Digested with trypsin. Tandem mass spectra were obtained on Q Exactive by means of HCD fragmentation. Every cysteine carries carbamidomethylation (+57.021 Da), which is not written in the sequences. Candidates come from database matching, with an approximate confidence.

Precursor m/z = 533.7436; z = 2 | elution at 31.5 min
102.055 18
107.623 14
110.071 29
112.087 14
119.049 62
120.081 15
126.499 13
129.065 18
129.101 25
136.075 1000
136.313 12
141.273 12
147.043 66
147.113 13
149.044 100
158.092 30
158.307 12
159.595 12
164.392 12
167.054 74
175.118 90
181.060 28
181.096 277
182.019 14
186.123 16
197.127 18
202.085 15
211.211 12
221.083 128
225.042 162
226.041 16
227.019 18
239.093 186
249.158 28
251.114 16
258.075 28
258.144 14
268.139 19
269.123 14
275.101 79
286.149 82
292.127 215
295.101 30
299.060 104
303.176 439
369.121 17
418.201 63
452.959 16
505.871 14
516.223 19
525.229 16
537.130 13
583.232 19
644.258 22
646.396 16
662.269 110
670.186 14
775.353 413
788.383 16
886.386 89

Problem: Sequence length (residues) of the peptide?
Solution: 8 residues in total.

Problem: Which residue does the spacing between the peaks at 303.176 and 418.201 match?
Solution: The step is 115.025; aspartate (D) has residue mass 115.027 and matches it.

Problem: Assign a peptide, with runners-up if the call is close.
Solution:
1) YQLEDDQR | 99%

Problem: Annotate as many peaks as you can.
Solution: 102.06 = E immonium; 112.09 = R-NH3 immonium; 136.08 = Y immonium; 158.09 = y1-NH3; 175.12 = y1; 275.10 = b2-NH3; 286.15 = y2-NH3; 292.13 = b2; 303.18 = y2; 418.20 = y3; 525.23 = prec-NH3(2+); 644.26 = y5-H2O; 662.27 = y5; 775.35 = y6; 886.39 = y7-NH3

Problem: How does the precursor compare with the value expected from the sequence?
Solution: The error is -0.1 ppm, given a calculated m/z of 533.7436.

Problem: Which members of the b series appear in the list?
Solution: b2.